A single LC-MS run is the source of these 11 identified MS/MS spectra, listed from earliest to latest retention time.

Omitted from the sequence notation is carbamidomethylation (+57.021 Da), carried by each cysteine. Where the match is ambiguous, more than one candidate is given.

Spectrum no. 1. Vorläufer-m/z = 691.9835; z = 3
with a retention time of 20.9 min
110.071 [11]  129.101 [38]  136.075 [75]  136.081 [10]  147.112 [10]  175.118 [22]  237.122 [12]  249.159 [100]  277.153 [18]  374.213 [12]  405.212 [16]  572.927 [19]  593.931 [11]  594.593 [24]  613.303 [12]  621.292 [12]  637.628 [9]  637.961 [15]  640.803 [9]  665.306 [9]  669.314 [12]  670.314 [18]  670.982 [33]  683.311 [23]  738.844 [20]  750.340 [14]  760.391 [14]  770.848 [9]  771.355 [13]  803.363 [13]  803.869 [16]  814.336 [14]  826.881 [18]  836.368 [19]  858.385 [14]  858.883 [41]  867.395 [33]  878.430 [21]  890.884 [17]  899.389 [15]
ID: YIQEHDAM(ox)KKEM(ox)ESFR, probability 0.90
Bond coverage: 6 of 15 | From protein: Alanine--tRNA ligase (alaS, A0AAD1BIR5)
Identified fragments:
y_1 175.118
y_6 814.336
y_12^2+ 770.848
y_14^2+ 899.389
y_15^3+ 637.628
b_2 277.153
b_3 405.212
y_5-CH4SO 621.292
y_6-CH4SO 750.340
y_7-CH4SO 878.430
y_12-CH4SO^2+ 738.844
y_14-CH4SO^2+ 867.395
y_14-NH3^2+ 890.884
a_2 249.159
H immonium 110.071
Y immonium 136.075
y_15^3+ isotope 637.961
y_12^2+ isotope 771.355

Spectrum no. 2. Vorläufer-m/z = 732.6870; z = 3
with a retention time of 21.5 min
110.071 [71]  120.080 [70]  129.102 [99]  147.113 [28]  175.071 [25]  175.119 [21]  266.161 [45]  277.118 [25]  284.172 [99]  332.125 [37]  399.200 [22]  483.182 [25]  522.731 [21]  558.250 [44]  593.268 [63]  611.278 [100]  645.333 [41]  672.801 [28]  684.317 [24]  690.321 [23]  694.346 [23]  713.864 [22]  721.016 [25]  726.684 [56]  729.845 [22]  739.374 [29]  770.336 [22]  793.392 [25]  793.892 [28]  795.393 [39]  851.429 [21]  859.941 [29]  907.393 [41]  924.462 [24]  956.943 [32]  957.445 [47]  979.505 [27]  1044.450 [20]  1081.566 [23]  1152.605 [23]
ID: DSFEKYHHATQLKPDDHK, probability 0.99
Bond coverage: 12 of 17 | From protein: SIR2 family protein (CTM53_04020, A0AAJ3RSN6)
Identified fragments:
y_1 147.113
y_2 284.172
y_3 399.200
y_5 611.278
y_6 739.374
y_9 1081.566
y_10 1152.605
y_11^2+ 645.333
y_12^2+ 713.864
y_13^2+ 795.393
y_17^3+ 694.346
b_6 770.336
b_7 907.393
b_8 1044.450
b_8^2+ 522.731
b_9^2+ 558.250
b_11^2+ 672.801
b_13^2+ 793.392
b_16^2+ 956.943
y_1-H2O 129.102
y_2-H2O 266.161
y_5-H2O 593.268
b_3-H2O 332.125
a_2 175.071
precursor-H2O^3+ 726.684
FE internal 277.118
H immonium 110.071
F immonium 120.080
b_13^2+ isotope 793.892
b_16^2+ isotope 957.445

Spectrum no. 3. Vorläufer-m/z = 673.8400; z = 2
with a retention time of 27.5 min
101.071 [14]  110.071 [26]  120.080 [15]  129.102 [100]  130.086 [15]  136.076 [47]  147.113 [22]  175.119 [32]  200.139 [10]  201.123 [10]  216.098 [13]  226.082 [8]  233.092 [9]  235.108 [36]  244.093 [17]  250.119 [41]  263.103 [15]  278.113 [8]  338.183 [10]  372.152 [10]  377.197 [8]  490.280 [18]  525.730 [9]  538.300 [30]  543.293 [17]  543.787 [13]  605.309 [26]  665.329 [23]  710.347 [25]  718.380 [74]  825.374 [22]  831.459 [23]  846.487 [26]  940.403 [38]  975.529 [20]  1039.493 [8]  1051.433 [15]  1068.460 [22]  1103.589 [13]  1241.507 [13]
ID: NEQEKIDIAMR, probability 0.99
Bond coverage: 7 of 10 | From protein: Alanine--tRNA ligase (alaS, A0AAD1BIR5)
Identified fragments:
y_1 175.119
y_3 377.197
y_4 490.280
y_5 605.309
y_7 846.487
y_8 975.529
y_9 1103.589
b_2 244.093
b_3 372.152
y_9-H2O^2+ 543.293
y_9-NH3^2+ 543.787
b_2-H2O 226.082
a_2 216.098
precursor-NH3^2+ 665.329
Q immonium 101.071

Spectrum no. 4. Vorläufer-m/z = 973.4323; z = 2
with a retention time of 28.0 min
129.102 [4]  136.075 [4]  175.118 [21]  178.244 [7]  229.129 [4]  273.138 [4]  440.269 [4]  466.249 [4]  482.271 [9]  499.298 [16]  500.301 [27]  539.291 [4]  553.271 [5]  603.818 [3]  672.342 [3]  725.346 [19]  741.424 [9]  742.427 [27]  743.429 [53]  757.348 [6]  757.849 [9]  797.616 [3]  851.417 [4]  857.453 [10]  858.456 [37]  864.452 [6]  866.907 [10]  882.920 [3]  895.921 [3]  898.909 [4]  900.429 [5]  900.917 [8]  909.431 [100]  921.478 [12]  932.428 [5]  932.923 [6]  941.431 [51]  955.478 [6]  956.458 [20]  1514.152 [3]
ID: GIM(ox)DCM(ox)ERGPLTGSYAR, probability 0.90
Bond coverage: 7 of 16
Identified fragments:
y_1 175.118
y_5 553.271
y_8 864.452
y_9 921.478
y_10^2+ 539.291
y_11^2+ 603.818
y_13^2+ 757.348
y_2-NH3 229.129
y_13-CH4SO^2+ 725.346
precursor-CH4SO^2+ 941.431
Y immonium 136.075
y_13^2+ isotope 757.849

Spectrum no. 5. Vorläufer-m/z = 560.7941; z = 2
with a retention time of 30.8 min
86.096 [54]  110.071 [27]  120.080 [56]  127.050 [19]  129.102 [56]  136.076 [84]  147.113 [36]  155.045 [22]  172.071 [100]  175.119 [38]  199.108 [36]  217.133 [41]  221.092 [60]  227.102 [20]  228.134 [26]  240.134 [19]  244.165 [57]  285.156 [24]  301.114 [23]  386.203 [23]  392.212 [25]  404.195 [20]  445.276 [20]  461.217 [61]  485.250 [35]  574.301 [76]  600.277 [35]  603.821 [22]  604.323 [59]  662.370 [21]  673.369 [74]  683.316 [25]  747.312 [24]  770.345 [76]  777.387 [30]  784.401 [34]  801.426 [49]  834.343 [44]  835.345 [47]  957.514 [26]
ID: YGVQVIGCPK, probability 0.99
Bond coverage: 9 of 9 | From protein: Pyrophosphate--fructose 6-phosphate 1-phosphotransferase (pfp, A0A1P8JKN4)
Identified fragments:
y_1 147.113
y_2 244.165
y_3 404.195
y_4 461.217
y_5 574.301
y_6 673.369
y_7 801.426
y_9 957.514
b_2 221.092
y_1-H2O 129.102
y_7-NH3 784.401
L/I immonium 86.096
Y immonium 136.076
Probable co-eluting peptide: GNLSM(ox)DFYR/2 at m/z 559.75, with b_2 172.071, y_1 175.119, b_3 285.156, y_3 485.250, y_4 600.277, y_5 747.312, y_6 834.343

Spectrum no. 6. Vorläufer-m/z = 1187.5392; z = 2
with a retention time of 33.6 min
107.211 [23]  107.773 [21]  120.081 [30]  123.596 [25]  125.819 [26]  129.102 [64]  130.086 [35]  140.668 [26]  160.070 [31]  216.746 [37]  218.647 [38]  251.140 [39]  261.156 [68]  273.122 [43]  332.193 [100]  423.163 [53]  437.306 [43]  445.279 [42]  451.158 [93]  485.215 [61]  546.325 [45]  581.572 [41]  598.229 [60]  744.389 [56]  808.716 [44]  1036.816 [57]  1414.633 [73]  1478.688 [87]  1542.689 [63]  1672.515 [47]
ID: NANGGAFTVGASYQNNDM(ox)TIANK, probability 0.90
Bond coverage: 7 of 22
Identified fragments:
y_2 261.156
y_3 332.193
y_4 445.279
y_5 546.325
y_12 1414.633
y_14 1542.689
b_6 485.215
y_1-H2O 129.102
y_1-NH3 130.086
y_7-CH4SO 744.389
y_14-CH4SO 1478.688
F immonium 120.081

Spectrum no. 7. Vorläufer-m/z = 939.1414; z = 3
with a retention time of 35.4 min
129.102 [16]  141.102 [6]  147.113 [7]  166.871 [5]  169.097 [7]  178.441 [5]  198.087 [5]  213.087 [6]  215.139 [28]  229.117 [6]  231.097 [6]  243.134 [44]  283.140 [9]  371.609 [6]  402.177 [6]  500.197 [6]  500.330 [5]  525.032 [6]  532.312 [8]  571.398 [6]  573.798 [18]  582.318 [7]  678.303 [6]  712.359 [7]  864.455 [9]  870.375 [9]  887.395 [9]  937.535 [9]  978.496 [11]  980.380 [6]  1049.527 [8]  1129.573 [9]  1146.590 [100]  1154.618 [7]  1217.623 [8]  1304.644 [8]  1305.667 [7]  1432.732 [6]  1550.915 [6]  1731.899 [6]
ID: IELGKPVAESETEGASAPANFNASNAIK, probability 0.90
Bond coverage: 11 of 27 | From protein: Acetyl-CoA carboxylase biotin carboxyl carrier protein subunit (CTM50_00540, A0A2D3N8N6)
Identified fragments:
y_1 147.113
y_5 532.312
y_8 864.455
y_9 978.496
y_10 1049.527
y_11 1146.590
y_11^2+ 573.798
y_12 1217.623
y_13 1304.644
y_15 1432.732
b_2 243.134
b_9 937.535
y_1-H2O 129.102
y_11-NH3 1129.573
b_14-NH3^2+ 712.359
a_2 215.139
AP-CO internal 141.102
AP internal 169.097
ET-H2O internal 213.087
ET internal 231.097
PAN internal 283.140

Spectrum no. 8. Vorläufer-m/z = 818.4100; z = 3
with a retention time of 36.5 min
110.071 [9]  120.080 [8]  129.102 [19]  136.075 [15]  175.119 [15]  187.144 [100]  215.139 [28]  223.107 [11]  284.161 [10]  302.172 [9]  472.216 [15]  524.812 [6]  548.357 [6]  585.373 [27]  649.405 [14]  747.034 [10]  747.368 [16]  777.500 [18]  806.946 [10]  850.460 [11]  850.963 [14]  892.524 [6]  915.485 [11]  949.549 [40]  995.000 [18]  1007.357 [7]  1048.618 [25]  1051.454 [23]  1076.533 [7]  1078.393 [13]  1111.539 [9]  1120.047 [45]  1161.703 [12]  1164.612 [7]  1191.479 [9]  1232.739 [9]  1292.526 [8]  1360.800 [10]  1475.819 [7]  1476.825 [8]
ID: TISYCESHDQALVGDKTIIFR, probability 0.99
Bond coverage: 16 of 20
Identified fragments:
y_1 175.119
y_4 548.357
y_5 649.405
y_6 777.500
y_7 892.524
y_8 949.549
y_9 1048.618
y_9^2+ 524.812
y_10 1161.703
y_11 1232.739
y_12 1360.800
y_13 1475.819
y_14^2+ 806.946
y_15^2+ 850.460
y_17^2+ 995.000
y_18^2+ 1076.533
y_19^2+ 1120.047
y_19^3+ 747.034
b_2 215.139
b_3 302.172
b_11 1292.526
y_19-NH3^2+ 1111.539
b_3-H2O 284.161
a_2 187.144
H immonium 110.071
F immonium 120.080
Y immonium 136.075
y_19^3+ isotope 747.368
y_15^2+ isotope 850.963
y_13 isotope 1476.825

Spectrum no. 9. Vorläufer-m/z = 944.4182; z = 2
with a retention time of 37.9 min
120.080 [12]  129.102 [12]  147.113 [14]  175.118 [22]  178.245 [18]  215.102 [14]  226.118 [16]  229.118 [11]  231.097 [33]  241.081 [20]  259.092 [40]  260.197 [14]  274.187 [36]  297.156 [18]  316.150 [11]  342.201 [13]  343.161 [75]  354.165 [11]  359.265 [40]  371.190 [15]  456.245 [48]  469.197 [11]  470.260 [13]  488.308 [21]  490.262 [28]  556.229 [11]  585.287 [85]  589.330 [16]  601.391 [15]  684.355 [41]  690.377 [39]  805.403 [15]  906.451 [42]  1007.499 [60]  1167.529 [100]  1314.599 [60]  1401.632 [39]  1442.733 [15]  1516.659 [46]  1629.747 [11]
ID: EEIDSFCTTDTVSEVR, probability 0.99
Bond coverage: 13 of 15
Identified fragments:
y_1 175.118
y_2 274.187
y_4 490.262
y_5 589.330
y_6 690.377
y_7 805.403
y_8 906.451
y_9 1007.499
y_10 1167.529
y_11 1314.599
y_12 1401.632
y_13 1516.659
y_14 1629.747
b_2 259.092
b_2-H2O 241.081
b_3-H2O 354.165
b_4-H2O 469.197
b_5-H2O 556.229
a_2 231.097
ID internal 229.118
IDS internal 316.150
F immonium 120.080

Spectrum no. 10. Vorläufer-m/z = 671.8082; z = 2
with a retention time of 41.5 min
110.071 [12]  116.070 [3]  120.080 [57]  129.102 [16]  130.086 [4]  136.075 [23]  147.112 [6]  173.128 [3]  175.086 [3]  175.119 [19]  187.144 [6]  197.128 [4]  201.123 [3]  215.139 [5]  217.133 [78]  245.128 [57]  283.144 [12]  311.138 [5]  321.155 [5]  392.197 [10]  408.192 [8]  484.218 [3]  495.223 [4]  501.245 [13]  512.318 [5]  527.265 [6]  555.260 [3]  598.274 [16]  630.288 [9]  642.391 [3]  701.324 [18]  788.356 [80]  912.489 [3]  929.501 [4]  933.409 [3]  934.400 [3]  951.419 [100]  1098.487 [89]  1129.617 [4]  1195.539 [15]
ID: FPFYSAEYYR, probability 0.99
Bond coverage: 8 of 9
Identified fragments:
y_1 175.119
y_3 501.245
y_4 630.288
y_5 701.324
y_6 788.356
y_7 951.419
y_8 1098.487
y_9 1195.539
y_9^2+ 598.274
b_2 245.128
b_3 392.197
b_4 555.260
y_2-NH3 321.155
y_3-NH3 484.218
y_7-H2O 933.409
y_7-NH3 934.400
a_2 217.133
a_4 527.265
FY-CO internal 283.144
FY internal 311.138
PFY internal 408.192
PFYS internal 495.223
F immonium 120.080
Y immonium 136.075

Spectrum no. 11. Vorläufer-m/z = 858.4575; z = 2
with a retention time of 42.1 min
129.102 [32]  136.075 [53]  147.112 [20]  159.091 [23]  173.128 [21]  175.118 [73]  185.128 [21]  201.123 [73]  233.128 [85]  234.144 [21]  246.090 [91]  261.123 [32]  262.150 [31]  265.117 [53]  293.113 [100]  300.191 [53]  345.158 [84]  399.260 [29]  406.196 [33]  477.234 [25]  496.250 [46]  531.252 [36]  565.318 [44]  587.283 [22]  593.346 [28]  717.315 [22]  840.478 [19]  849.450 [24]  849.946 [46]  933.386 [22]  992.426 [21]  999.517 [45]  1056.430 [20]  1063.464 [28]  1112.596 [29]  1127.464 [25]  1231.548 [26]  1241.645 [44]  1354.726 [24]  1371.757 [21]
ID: MNVLELSEQEIVRR, probability 0.90
Bond coverage: 4 of 13 | From protein: Lysine--tRNA ligase (lysS, A0A2D3L5L2)
Identified fragments:
y_1 175.118
y_9^2+ 565.318
y_11 1371.757
b_2 246.090
b_3 345.158
b_5 587.283
y_8-NH3 999.517
y_9-NH3 1112.596
y_10-NH3 1241.645
y_11-NH3 1354.726
precursor-H2O^2+ 849.450
precursor-NH3^2+ 849.946

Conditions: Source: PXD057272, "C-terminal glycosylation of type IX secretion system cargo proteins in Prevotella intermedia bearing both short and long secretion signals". Biological source: Prevotella intermedia ATCC 25611 = DSM 20706. The sample: strain: ATCC 25611; medium: brain-heart infusion and tryptic soy broth with hemin, vitamin K and cysteine; time: 24 h growth. The protease used was trypsin. The measurements were made on Orbitrap Fusion Lumos.